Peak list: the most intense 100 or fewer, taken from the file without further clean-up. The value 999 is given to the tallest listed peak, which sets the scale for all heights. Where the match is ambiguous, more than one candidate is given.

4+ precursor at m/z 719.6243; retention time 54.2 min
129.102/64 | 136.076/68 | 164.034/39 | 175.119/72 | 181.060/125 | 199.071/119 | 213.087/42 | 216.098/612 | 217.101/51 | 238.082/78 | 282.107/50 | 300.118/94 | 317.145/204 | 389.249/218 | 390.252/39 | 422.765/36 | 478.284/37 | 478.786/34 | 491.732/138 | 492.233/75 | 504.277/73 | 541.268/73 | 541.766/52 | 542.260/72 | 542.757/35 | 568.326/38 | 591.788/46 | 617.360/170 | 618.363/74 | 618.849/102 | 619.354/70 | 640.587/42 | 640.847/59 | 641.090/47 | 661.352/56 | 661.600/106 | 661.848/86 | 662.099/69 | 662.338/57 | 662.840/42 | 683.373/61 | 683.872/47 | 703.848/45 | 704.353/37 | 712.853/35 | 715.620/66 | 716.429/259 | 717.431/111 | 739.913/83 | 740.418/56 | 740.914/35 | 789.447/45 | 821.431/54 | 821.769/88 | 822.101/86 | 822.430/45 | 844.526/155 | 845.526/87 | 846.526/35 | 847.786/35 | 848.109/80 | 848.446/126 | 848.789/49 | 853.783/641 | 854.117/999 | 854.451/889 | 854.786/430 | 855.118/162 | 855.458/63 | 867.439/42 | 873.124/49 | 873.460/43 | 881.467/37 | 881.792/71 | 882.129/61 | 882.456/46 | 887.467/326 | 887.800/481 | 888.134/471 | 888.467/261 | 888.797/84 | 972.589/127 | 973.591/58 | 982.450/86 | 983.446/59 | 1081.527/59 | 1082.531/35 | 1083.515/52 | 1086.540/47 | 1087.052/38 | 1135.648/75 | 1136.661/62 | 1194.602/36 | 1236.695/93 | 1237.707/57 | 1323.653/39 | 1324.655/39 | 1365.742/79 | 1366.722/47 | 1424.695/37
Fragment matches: 136.076 = immonium Y, 175.119 = y1, 199.071 = b2-NH3, 216.098 = b2, 217.101 = b2 M+1, 300.118 = b3-NH3, 317.145 = b3, 389.249 = y3, 390.252 = y3 M+1, 422.765 = y7^2+, 478.284 = y8-NH3^2+, 478.786 = y8-NH3^2+ M+1, 504.277 = y4, 568.326 = y9^2+, 617.360 = y5, 618.363 = y5 M+1, 618.849 = y10^2+, 619.354 = y10^2+ M+1, 640.587 = y22^4+, 683.373 = y11^2+, 683.872 = y11^2+ M+1, 716.429 = y6, 717.431 = y6 M+1, 739.913 = y12^2+, 740.418 = y12^2+ M+1, 740.914 = y12^2+ M+2, 789.447 = y13^2+, 821.431 = y21^3+, 821.769 = y21^3+ M+1, 822.101 = y21^3+ M+2, 822.430 = y21^3+ M+3, 844.526 = y7, 845.526 = y7 M+1, 846.526 = y7 M+2, 853.783 = y22^3+, 854.117 = y22^3+ M+1, 854.451 = y22^3+ M+2, 854.786 = y22^3+ M+3, 887.467 = y23^3+, 887.800 = y23^3+ M+1, 888.134 = y23^3+ M+2, 888.467 = y23^3+ M+3, 972.589 = y8, 973.591 = y8 M+1, 1135.648 = y9, 1236.695 = y10, 1237.707 = y10 M+1, 1365.742 = y11
Leading candidate: SQTPSERPTAQDVLETYQKVLDTLR
ID confidence: very strong, 99%
PTMs: none
Calculated monoisotopic mass: 2874.4723 Da
Cleavages seen: 15 of 24
Precursor neutral mass: 2874.468 Da

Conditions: Taxonomy: Homo sapiens. Protease: trypsin. These are HCD spectra.